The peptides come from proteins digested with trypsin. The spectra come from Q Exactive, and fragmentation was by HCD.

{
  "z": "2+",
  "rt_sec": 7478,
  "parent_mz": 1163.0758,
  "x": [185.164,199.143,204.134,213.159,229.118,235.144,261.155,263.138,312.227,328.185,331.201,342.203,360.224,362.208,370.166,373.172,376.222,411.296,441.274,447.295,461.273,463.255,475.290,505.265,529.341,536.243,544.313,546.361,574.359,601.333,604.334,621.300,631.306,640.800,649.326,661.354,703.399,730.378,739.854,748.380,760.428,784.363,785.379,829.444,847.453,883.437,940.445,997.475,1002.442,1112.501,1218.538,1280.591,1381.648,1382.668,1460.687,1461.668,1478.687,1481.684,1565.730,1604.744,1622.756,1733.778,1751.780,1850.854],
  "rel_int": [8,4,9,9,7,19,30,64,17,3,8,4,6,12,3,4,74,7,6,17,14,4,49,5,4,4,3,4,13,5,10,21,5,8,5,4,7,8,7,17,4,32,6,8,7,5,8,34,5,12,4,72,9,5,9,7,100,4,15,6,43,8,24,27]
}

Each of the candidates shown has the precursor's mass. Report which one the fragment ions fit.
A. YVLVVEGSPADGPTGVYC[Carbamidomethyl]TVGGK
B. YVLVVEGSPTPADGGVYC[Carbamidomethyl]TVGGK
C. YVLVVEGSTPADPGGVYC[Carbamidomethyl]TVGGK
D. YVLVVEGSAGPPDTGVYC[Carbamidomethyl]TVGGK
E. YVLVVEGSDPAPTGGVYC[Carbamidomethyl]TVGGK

B fits best. Matched fragment ions of the b and y series: 22 for A, 26 for B, 24 for C, 21 for D and 22 for E.

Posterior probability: 99%
Annotated peaks:
int VL-CO	185.164
int VV	199.143
y2	204.134
int VL	213.159
int VE	229.118
a2	235.144
y3	261.155
b2	263.138
int VLV	312.227
int VVE	328.185
y4	360.224
int VEGS	373.172
b3	376.222
int VLVV	411.296
a4	447.295
y5	461.273
b4	475.290
a5	546.361
b5	574.359
y6	621.300
y13++	640.800
b6	703.399
y15++	739.854
b7	760.428
y7	784.363
b8-H2O	829.444
b8	847.453
y8	883.437
y9	940.445
y10	997.475
y11	1112.501
y13	1280.591
y14	1381.648
y15-H2O	1460.687
y15-NH3	1461.668
y15	1478.687
y16	1565.730
y17-H2O	1604.744
y17	1622.756
y18-H2O	1733.778
y18	1751.780
y19	1850.854